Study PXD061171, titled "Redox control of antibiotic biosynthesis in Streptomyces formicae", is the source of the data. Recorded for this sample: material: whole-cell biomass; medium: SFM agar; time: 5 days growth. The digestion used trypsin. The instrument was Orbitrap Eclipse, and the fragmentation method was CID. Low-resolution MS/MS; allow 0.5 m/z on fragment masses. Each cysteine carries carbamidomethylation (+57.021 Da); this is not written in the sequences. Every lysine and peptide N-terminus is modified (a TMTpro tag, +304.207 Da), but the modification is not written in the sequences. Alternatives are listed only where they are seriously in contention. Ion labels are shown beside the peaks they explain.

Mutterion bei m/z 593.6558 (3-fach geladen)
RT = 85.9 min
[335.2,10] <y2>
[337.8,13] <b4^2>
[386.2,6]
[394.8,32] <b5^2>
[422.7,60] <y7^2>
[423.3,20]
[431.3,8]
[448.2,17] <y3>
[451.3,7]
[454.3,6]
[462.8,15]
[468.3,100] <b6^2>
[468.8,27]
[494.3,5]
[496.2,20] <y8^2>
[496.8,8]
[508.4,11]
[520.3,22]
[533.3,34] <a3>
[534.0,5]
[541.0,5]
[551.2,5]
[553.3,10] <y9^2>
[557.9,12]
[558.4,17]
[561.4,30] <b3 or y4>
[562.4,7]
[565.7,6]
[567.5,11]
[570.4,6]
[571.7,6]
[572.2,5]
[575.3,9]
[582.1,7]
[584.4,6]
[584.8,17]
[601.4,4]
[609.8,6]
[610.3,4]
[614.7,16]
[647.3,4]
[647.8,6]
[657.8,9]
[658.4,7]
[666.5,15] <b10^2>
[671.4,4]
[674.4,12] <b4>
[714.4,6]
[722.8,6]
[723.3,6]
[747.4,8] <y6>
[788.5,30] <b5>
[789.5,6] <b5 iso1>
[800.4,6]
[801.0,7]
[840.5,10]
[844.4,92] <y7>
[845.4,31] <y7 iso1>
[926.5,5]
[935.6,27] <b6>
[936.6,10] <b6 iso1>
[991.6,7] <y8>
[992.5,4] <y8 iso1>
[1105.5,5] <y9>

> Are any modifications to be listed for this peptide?
No, none to report.

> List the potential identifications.
1. AANINFPDALLCR [0.99]

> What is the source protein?
NADPH:quinone oxidoreductase family protein (J4032_16190, A0ABY3WN13), residues 37 to 49 (other genes whose proteins hold it: 1).

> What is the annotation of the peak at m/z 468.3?
The signal at m/z 468.3 corresponds to b6^2, namely the first 6 residues (AANINF), charge 2+.

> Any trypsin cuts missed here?
No, none.

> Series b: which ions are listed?
b4, b5, b6 and b10.